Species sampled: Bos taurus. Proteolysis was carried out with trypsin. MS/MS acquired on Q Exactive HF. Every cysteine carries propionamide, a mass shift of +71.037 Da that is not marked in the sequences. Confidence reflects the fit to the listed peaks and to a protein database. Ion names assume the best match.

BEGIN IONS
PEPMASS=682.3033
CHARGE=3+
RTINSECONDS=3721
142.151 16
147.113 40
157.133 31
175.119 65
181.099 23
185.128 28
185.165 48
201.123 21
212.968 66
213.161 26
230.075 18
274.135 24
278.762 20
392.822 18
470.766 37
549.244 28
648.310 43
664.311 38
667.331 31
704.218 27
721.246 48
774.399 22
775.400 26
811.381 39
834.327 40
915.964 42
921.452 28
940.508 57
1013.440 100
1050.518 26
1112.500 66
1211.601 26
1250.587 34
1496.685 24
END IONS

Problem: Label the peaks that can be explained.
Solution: 175.119 y1, 549.244 y4, 648.310 y5, 704.218 b6-NH3, 721.246 b6, 811.381 y6, 834.327 b7, 1013.440 y8, 1112.500 y9, 1496.685 b13

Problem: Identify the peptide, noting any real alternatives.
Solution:
* TDM[Oxidation]DNQIVVSDYVQMDR | high